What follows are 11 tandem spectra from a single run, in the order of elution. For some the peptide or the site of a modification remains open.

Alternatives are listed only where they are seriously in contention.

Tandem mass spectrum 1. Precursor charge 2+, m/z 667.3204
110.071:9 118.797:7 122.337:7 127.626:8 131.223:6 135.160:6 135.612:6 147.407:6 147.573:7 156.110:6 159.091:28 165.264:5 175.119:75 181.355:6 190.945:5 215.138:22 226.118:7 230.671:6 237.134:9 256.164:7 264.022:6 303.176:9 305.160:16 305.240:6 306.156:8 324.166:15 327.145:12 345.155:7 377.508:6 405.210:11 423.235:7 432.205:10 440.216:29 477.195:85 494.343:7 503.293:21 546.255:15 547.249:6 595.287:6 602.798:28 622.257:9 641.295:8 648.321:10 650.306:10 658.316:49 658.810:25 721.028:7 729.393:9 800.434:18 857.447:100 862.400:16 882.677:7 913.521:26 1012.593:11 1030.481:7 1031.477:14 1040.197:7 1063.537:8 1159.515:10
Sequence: unidentified

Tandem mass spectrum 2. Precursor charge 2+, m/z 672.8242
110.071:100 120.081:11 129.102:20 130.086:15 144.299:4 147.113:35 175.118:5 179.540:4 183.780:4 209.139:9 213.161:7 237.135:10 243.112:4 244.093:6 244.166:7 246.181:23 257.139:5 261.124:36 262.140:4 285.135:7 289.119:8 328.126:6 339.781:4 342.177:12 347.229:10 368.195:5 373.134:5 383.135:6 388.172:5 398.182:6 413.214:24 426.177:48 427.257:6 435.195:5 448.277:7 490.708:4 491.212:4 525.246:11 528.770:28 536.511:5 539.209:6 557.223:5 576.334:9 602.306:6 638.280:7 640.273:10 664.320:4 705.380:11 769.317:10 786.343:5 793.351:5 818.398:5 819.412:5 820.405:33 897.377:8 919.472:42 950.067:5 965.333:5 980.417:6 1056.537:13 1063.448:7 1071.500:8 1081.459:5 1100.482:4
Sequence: (+26.02)-DFHVDEQTTVK (prob. 0.90)
Annotation:
110.071 100 imm. H
120.081 11 imm. F
129.102 20 y1-H2O
130.086 15 y1-NH3
144.299 4 unknown
147.113 35 y1
175.118 5 unknown
179.540 4 unknown
183.780 4 unknown
209.139 9 internal-HV-CO
213.161 7 unknown
237.135 10 internal-HV
243.112 4 unknown
244.093 6 unknown
244.166 7 unknown
246.181 23 y2
257.139 5 internal-FH-CO
261.124 36 a2
262.140 4 unknown
285.135 7 internal-FH
289.119 8 b2
328.126 6 unknown
339.781 4 unknown
342.177 12 unknown
347.229 10 y3
368.195 5 unknown
373.134 5 internal-DEQ
383.135 6 unknown
388.172 5 unknown
398.182 6 a3
413.214 24 unknown
426.177 48 b3
427.257 6 unknown
435.195 5 unknown
448.277 7 y4
490.708 4 b8-H2O^2+
491.212 4 b8-H2O^2+ iso1
525.246 11 b4
528.770 28 y9^2+
536.511 5 unknown
539.209 6 unknown
557.223 5 unknown
576.334 9 y5
602.306 6 y10^2+
638.280 7 unknown
640.273 10 b5
664.320 4 unknown
705.380 11 y6
769.317 10 b6
786.343 5 unknown
793.351 5 unknown
818.398 5 unknown
819.412 5 unknown
820.405 33 y7
897.377 8 b7
919.472 42 y8
950.067 5 unknown
965.333 5 unknown
980.417 6 b8-H2O
1056.537 13 y9
1063.448 7 unknown
1071.500 8 unknown
1081.459 5 b9-H2O
1100.482 4 unknown

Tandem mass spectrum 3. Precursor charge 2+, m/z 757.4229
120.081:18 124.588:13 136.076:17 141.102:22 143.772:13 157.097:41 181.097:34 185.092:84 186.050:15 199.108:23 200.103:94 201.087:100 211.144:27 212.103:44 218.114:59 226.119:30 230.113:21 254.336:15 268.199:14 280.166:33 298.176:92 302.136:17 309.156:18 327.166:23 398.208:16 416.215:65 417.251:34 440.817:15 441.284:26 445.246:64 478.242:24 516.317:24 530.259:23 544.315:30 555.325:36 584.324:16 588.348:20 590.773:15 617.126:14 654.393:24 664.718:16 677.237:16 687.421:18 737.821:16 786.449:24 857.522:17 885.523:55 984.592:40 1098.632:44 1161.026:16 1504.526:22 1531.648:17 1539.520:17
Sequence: SPLFVGK(+57.02)VVNPTQA (prob. 0.75)
Annotation:
120.081 18 imm. F
124.588 13 unknown
136.076 17 unknown
141.102 22 unknown
143.772 13 unknown
157.097 41 a2
181.097 34 internal-PT-H2O
185.092 84 b2
186.050 15 unknown
199.108 23 internal-PT
200.103 94 y2-H2O
201.087 100 y2-NH3
211.144 27 internal-PL
212.103 44 internal-NP
218.114 59 y2
226.119 30 unknown
230.113 21 internal-TQ
254.336 15 unknown
268.199 14 unknown
280.166 33 b3-H2O
298.176 92 b3
302.136 17 y3-NH3
309.156 18 internal-PTQ-H2O
327.166 23 internal-PTQ
398.208 16 y4-H2O
416.215 65 y4
417.251 34 a4
440.817 15 unknown
441.284 26 internal-VGK(+57.02)V
445.246 64 b4
478.242 24 unknown
516.317 24 a5
530.259 23 y5
544.315 30 b5
555.325 36 unknown
584.324 16 unknown
588.348 20 unknown
590.773 15 unknown
617.126 14 unknown
654.393 24 unknown
664.718 16 unknown
677.237 16 unknown
687.421 18 unknown
737.821 16 unknown
786.449 24 b7
857.522 17 a8
885.523 55 b8
984.592 40 b9
1098.632 44 b10
1161.026 16 unknown
1504.526 22 unknown
1531.648 17 unknown
1539.520 17 unknown

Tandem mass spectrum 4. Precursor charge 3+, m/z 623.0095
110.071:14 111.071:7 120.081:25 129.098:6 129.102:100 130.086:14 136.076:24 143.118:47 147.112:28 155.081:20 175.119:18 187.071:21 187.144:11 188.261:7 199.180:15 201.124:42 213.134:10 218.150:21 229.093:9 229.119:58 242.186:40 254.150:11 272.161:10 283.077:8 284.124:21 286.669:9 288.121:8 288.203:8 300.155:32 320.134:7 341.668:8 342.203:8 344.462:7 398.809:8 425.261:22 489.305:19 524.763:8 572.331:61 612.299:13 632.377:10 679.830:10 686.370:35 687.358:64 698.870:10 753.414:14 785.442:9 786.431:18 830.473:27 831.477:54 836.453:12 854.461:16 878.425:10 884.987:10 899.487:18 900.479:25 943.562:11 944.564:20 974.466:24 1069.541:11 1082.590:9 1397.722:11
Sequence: VELKPGETLNVN(+0.98)FHLR (prob. 0.50) or VELKPGETLNVNFHLR at M+1 (prob. 0.35) or VELKPGETLN(+0.98)VNFHLR (prob. 0.05)
Annotation under the best match:
110.071 14 imm. H
111.071 7 unknown
120.081 25 imm. F
129.098 6 unknown
129.102 100 unknown
130.086 14 unknown
136.076 24 unknown
143.118 47 unknown
147.112 28 unknown
155.081 20 unknown
175.119 18 y1
187.071 21 unknown
187.144 11 unknown
188.261 7 unknown
199.180 15 unknown
201.124 42 a2
213.134 10 y3^2+
218.150 21 unknown
229.093 9 unknown
229.119 58 b2
242.186 40 unknown
254.150 11 unknown
272.161 10 unknown
283.077 8 unknown
284.124 21 internal-PGE
286.669 9 y4^2+
288.121 8 internal-GET
288.203 8 y2
300.155 32 unknown
320.134 7 unknown
341.668 8 unknown
342.203 8 b3
344.462 7 unknown
398.809 8 unknown
425.261 22 y3
489.305 19 unknown
524.763 8 unknown
572.331 61 y4
612.299 13 internal-PGETLN
632.377 10 unknown
679.830 10 unknown
686.370 35 unknown
687.358 64 y5
698.870 10 unknown
753.414 14 b7
785.442 9 unknown
786.431 18 y6
830.473 27 unknown
831.477 54 unknown
836.453 12 b8-H2O
854.461 16 b8
878.425 10 unknown
884.987 10 unknown
899.487 18 unknown
900.479 25 unknown
943.562 11 unknown
944.564 20 unknown
974.466 24 unknown
1069.541 11 unknown
1082.590 9 unknown
1397.722 11 y12

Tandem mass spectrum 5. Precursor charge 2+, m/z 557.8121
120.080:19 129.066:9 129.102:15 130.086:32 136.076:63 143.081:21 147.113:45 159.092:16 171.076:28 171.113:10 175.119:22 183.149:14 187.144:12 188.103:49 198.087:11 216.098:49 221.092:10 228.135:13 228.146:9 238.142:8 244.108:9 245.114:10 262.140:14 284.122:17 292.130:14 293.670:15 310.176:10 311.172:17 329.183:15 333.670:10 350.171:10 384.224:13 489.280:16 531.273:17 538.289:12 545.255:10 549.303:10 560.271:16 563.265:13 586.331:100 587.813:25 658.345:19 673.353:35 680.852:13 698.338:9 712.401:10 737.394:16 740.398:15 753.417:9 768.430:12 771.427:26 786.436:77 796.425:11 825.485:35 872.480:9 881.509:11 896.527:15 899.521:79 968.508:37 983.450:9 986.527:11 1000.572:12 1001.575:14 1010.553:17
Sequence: NTLIIYLDK with a sodium ion in place of a proton (+21.982 Da) (unlocalised) (prob. 0.90)
Annotation:
120.080 19 unknown
129.066 9 unknown
129.102 15 y1-H2O
130.086 32 y1-NH3
136.076 63 imm. Y
143.081 21 unknown
147.113 45 y1
159.092 16 unknown
171.076 28 unknown
171.113 10 unknown
175.119 22 unknown
183.149 14 unknown
187.144 12 unknown
188.103 49 a2
198.087 11 b2-H2O
216.098 49 b2
221.092 10 unknown
228.135 13 unknown
228.146 9 unknown
238.142 8 unknown
244.108 9 unknown
245.114 10 unknown
262.140 14 unknown
284.122 17 y2
292.130 14 unknown
293.670 15 unknown
310.176 10 unknown
311.172 17 b3-H2O
329.183 15 b3
333.670 10 unknown
350.171 10 unknown
384.224 13 unknown
489.280 16 unknown
531.273 17 unknown
538.289 12 unknown
545.255 10 unknown
549.303 10 unknown
560.271 16 y4
563.265 13 unknown
586.331 100 unknown
587.813 25 unknown
658.345 19 unknown
673.353 35 y5
680.852 13 unknown
698.338 9 unknown
712.401 10 unknown
737.394 16 unknown
740.398 15 unknown
753.417 9 unknown
768.430 12 y6-H2O
771.427 26 unknown
786.436 77 y6
796.425 11 unknown
825.485 35 unknown
872.480 9 unknown
881.509 11 y7-H2O
896.527 15 unknown
899.521 79 y7
968.508 37 b8
983.450 9 unknown
986.527 11 unknown
1000.572 12 y8
1001.575 14 y8 iso1
1010.553 17 unknown

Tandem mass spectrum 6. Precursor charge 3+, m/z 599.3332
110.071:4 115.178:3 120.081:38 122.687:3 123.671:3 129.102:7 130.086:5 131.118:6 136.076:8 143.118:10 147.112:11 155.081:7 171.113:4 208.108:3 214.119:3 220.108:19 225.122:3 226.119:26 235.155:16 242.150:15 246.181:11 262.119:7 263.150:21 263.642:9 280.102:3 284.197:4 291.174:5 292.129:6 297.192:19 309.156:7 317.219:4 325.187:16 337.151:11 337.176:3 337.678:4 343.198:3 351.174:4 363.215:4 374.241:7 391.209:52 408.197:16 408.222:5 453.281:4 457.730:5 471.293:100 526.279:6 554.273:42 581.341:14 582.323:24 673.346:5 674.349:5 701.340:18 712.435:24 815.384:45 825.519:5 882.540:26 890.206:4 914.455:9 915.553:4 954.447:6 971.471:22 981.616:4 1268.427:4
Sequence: (+26.02)-VHQYFNVGLIQPGAVK (prob. 0.90)
Annotation:
110.071 4 imm. H
115.178 3 unknown
120.081 38 imm. F
122.687 3 unknown
123.671 3 unknown
129.102 7 y1-H2O
130.086 5 y1-NH3
131.118 6 unknown
136.076 8 imm. Y
143.118 10 internal-GL-CO
147.112 11 y1
155.081 7 internal-PG
171.113 4 internal-GL
208.108 3 unknown
214.119 3 internal-NV
220.108 19 unknown
225.122 3 unknown
226.119 26 internal-QP
235.155 16 a2
242.150 15 internal-IQ
246.181 11 y2
262.119 7 internal-FN
263.150 21 b2
263.642 9 unknown
280.102 3 unknown
284.197 4 internal-GLI
291.174 5 unknown
292.129 6 internal-QY
297.192 19 unknown
309.156 7 unknown
317.219 4 y3
325.187 16 internal-PGAV
337.151 11 unknown
337.176 3 unknown
337.678 4 unknown
343.198 3 unknown
351.174 4 b5^2+
363.215 4 a3
374.241 7 y4
391.209 52 b3
408.197 16 b6^2+
408.222 5 unknown
453.281 4 unknown
457.730 5 b7^2+
471.293 100 y5
526.279 6 a4
554.273 42 b4
581.341 14 unknown
582.323 24 y6-NH3
673.346 5 a5
674.349 5 unknown
701.340 18 b5
712.435 24 y7
815.384 45 b6
825.519 5 y8
882.540 26 y9
890.206 4 unknown
914.455 9 b7
915.553 4 unknown
954.447 6 b8-NH3
971.471 22 b8
981.616 4 y10
1268.427 4 unknown

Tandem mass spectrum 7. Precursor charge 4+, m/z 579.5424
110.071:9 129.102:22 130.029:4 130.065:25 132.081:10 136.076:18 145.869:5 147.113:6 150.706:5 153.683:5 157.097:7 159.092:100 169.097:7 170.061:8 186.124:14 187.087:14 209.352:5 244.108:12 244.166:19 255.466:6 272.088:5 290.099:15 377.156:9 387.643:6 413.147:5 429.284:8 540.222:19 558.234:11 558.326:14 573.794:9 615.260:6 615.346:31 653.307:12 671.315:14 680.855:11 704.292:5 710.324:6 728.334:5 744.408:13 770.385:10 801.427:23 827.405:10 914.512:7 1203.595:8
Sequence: EGAHYLVWGVSSDLWGEK(+57.02)PK (prob. 0.70)
Annotation:
110.071 9 imm. H
129.102 22 y1-H2O
130.029 4 unknown
130.065 25 unknown
132.081 10 unknown
136.076 18 imm. Y
145.869 5 unknown
147.113 6 y1
150.706 5 unknown
153.683 5 unknown
157.097 7 internal-GV
159.092 100 imm. W
169.097 7 unknown
170.061 8 unknown
186.124 14 unknown
187.087 14 unknown
209.352 5 unknown
244.108 12 internal-WG
244.166 19 y2
255.466 6 unknown
272.088 5 internal-SSD-H2O
290.099 15 internal-SSD
377.156 9 b4-H2O
387.643 6 unknown
413.147 5 unknown
429.284 8 y3
540.222 19 b5-H2O
558.234 11 b5
558.326 14 y4
573.794 9 unknown
615.260 6 unknown
615.346 31 y5
653.307 12 b6-H2O
671.315 14 b6
680.855 11 unknown
704.292 5 unknown
710.324 6 unknown
728.334 5 unknown
744.408 13 unknown
770.385 10 b7
801.427 23 y6
827.405 10 unknown
914.512 7 y7
1203.595 8 y10

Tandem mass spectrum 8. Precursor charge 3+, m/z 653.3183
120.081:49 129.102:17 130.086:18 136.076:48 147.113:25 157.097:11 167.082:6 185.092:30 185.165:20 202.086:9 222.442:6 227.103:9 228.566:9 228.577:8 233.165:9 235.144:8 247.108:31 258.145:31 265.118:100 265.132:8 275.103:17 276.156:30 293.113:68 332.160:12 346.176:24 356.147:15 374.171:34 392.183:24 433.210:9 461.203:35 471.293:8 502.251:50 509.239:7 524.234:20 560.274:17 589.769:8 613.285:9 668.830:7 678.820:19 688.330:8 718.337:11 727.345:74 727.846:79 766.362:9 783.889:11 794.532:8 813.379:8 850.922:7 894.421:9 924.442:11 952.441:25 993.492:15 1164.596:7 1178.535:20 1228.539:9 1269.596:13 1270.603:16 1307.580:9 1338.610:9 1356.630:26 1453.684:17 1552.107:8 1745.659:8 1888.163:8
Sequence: EYVLPSFEVQLEPEEK plus a sodium ion in place of a proton (+21.982 Da), site not determined (prob. 0.90)
Annotation:
120.081 49 imm. F
129.102 17 y1-H2O
130.086 18 y1-NH3
136.076 48 imm. Y
147.113 25 y1
157.097 11 internal-PS-CO
167.082 6 internal-PS-H2O
185.092 30 internal-PS
185.165 20 unknown
202.086 9 unknown
222.442 6 unknown
227.103 9 internal-PE
228.566 9 unknown
228.577 8 unknown
233.165 9 unknown
235.144 8 unknown
247.108 31 unknown
258.145 31 y2-H2O
265.118 100 a2
265.132 8 unknown
275.103 17 b2-H2O
276.156 30 y2
293.113 68 b2
332.160 12 internal-PSF
346.176 24 unknown
356.147 15 internal-PEE
374.171 34 b3-H2O
392.183 24 b3
433.210 9 unknown
461.203 35 internal-PSFE
471.293 8 unknown
502.251 50 y4
509.239 7 unknown
524.234 20 unknown
560.274 17 internal-PSFEV
589.769 8 unknown
613.285 9 unknown
668.830 7 unknown
678.820 19 y11^2+
688.330 8 internal-PSFEVQ
718.337 11 y12-H2O^2+
727.345 74 y12^2+
727.846 79 y12^2+ iso1
766.362 9 y6
783.889 11 y13^2+
794.532 8 unknown
813.379 8 unknown
850.922 7 unknown
894.421 9 y7
924.442 11 unknown
952.441 25 unknown
993.492 15 y8
1164.596 7 unknown
1178.535 20 unknown
1228.539 9 unknown
1269.596 13 y10
1270.603 16 y10 iso1
1307.580 9 unknown
1338.610 9 y11-H2O
1356.630 26 y11
1453.684 17 y12
1552.107 8 unknown
1745.659 8 unknown
1888.163 8 unknown

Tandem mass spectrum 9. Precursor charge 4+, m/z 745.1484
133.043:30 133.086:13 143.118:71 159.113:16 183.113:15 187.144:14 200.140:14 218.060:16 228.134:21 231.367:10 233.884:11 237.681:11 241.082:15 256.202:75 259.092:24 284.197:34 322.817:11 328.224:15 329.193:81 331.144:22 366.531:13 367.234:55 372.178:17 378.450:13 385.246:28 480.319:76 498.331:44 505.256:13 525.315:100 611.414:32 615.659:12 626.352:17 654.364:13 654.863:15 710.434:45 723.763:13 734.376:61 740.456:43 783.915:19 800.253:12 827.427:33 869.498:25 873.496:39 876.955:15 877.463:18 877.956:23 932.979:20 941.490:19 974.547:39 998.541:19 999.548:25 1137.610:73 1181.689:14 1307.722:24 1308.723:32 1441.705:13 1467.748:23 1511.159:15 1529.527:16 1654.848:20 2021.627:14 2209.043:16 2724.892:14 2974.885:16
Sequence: (+57.02)-IITILEEEVQVSVC(+57.02)GLYTYGKPVPGR (prob. 0.75)
Annotation:
133.043 30 imm. C(cam)
133.086 13 unknown
143.118 71 a1
159.113 16 unknown
183.113 15 unknown
187.144 14 unknown
200.140 14 internal-VQ-CO
218.060 16 internal-C(+57.02)G
228.134 21 internal-VQ
231.367 10 unknown
233.884 11 unknown
237.681 11 unknown
241.082 15 internal-EE-H2O
256.202 75 a2
259.092 24 internal-EE
284.197 34 b2
322.817 11 unknown
328.224 15 internal-ITI
329.193 81 y3
331.144 22 internal-C(+57.02)GL
366.531 13 unknown
367.234 55 b3-H2O
372.178 17 internal-LEE
378.450 13 unknown
385.246 28 b3
480.319 76 b4-H2O
498.331 44 b4
505.256 13 unknown
525.315 100 y5
611.414 32 b5
615.659 12 unknown
626.352 17 unknown
654.364 13 y12^2+
654.863 15 y12^2+ iso1
710.434 45 y7
723.763 13 unknown
734.376 61 y13^2+
740.456 43 b6
783.915 19 y14^2+
800.253 12 unknown
827.427 33 y15^2+
869.498 25 b7
873.496 39 y8
876.955 15 y16^2+
877.463 18 y16^2+ iso1
877.956 23 unknown
932.979 20 unknown
941.490 19 unknown
974.547 39 y9
998.541 19 b8
999.548 25 unknown
1137.610 73 y10
1181.689 14 unknown
1307.722 24 y12
1308.723 32 y12 iso1
1441.705 13 unknown
1467.748 23 y13
1511.159 15 unknown
1529.527 16 unknown
1654.848 20 unknown
2021.627 14 unknown
2209.043 16 unknown
2724.892 14 unknown
2974.885 16 unknown

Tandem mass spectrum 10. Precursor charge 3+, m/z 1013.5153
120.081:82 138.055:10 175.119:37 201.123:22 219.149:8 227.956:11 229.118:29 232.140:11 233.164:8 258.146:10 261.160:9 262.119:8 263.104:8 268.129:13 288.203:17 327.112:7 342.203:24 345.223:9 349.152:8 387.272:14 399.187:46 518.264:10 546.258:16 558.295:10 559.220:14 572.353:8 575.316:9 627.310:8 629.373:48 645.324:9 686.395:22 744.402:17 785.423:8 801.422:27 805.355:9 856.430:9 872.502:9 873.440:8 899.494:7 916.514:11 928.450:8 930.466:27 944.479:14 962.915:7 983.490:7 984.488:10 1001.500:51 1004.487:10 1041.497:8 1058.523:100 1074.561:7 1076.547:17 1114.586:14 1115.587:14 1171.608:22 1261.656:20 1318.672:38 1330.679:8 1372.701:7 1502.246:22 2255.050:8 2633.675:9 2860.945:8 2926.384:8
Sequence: EVIFNSLLC(+57.02)PSVDFVFLGAED(+57.02)GGQVLR (prob. 0.35) or EVIFNSLLC(+57.02)PSVDFVFLGAE(+57.02)DGGQVLR (prob. 0.25)
Same sequence; the site is what is uncertain.
Annotation under the best match:
120.081 82 imm. F
138.055 10 unknown
175.119 37 y1
201.123 22 a2
219.149 8 unknown
227.956 11 unknown
229.118 29 b2
232.140 11 unknown
233.164 8 internal-IF-CO
258.146 10 unknown
261.160 9 internal-IF
262.119 8 internal-FN
263.104 8 internal-DF
268.129 13 unknown
288.203 17 y2
327.112 7 unknown
342.203 24 b3
345.223 9 unknown
349.152 8 internal-FNS
387.272 14 y3
399.187 46 internal-PSVD
518.264 10 unknown
546.258 16 internal-PSVDF
558.295 10 unknown
559.220 14 unknown
572.353 8 y5
575.316 9 unknown
627.310 8 unknown
629.373 48 y6
645.324 9 internal-PSVDFV
686.395 22 unknown
744.402 17 unknown
785.423 8 b7-H2O
801.422 27 y7
805.355 9 unknown
856.430 9 unknown
872.502 9 unknown
873.440 8 unknown
899.494 7 b8-NH3
916.514 11 b8
928.450 8 unknown
930.466 27 y8
944.479 14 unknown
962.915 7 unknown
983.490 7 y9-H2O
984.488 10 unknown
1001.500 51 y9
1004.487 10 unknown
1041.497 8 y10-NH3
1058.523 100 y10
1074.561 7 unknown
1076.547 17 b9
1114.586 14 unknown
1115.587 14 unknown
1171.608 22 y11
1261.656 20 unknown
1318.672 38 y12
1330.679 8 unknown
1372.701 7 unknown
1502.246 22 unknown
2255.050 8 unknown
2633.675 9 unknown
2860.945 8 unknown
2926.384 8 unknown

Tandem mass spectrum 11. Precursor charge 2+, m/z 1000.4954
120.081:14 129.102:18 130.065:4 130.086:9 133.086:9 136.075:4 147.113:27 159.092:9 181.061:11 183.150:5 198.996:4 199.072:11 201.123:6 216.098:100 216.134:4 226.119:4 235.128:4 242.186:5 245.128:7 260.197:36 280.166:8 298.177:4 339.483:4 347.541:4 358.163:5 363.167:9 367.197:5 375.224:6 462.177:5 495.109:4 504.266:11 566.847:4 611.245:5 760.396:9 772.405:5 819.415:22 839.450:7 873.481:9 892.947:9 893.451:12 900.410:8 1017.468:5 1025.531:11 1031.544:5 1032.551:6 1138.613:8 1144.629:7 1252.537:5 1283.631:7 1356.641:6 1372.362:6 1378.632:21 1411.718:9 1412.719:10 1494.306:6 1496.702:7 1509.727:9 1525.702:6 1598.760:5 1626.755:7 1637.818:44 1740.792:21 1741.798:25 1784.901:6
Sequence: SQFPESWLWTVIEDLK plus a sodium ion in place of a proton (+21.982 Da), site not determined (prob. 0.90)
Annotation:
120.081 14 imm. F
129.102 18 y1-H2O
130.065 4 unknown
130.086 9 y1-NH3
133.086 9 unknown
136.075 4 unknown
147.113 27 y1
159.092 9 imm. W
181.061 11 unknown
183.150 5 unknown
198.996 4 unknown
199.072 11 b2-NH3
201.123 6 internal-TV
216.098 100 b2
216.134 4 unknown
226.119 4 unknown
235.128 4 unknown
242.186 5 y2-H2O
245.128 7 internal-FP
260.197 36 y2
280.166 8 unknown
298.177 4 unknown
339.483 4 unknown
347.541 4 unknown
358.163 5 unknown
363.167 9 b3
367.197 5 unknown
375.224 6 y3
462.177 5 unknown
495.109 4 unknown
504.266 11 y8-H2O^2+
566.847 4 unknown
611.245 5 unknown
760.396 9 unknown
772.405 5 unknown
819.415 22 y13^2+
839.450 7 y7
873.481 9 unknown
892.947 9 y14^2+
893.451 12 y14^2+ iso1
900.410 8 unknown
1017.468 5 unknown
1025.531 11 y8
1031.544 5 unknown
1032.551 6 unknown
1138.613 8 y9
1144.629 7 unknown
1252.537 5 unknown
1283.631 7 unknown
1356.641 6 unknown
1372.362 6 unknown
1378.632 21 unknown
1411.718 9 y11
1412.719 10 y11 iso1
1494.306 6 unknown
1496.702 7 unknown
1509.727 9 unknown
1525.702 6 unknown
1598.760 5 unknown
1626.755 7 unknown
1637.818 44 y13
1740.792 21 b14
1741.798 25 b14 iso1
1784.901 6 y14

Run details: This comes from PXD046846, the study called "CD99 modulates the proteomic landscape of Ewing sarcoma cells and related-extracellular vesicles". The sample was obtained from Homo sapiens. Conditions of this sample: strain: TC-71; material: extracellular vesicles from cell culture medium; health: Ewing sarcoma; medium: IMDM with 10% vesicle-depleted fetal bovine serum; time: 24 h conditioning; extract: RIPA lysate, tryptic digest. The proteins underwent trypsin digestion. Measured on Q Exactive.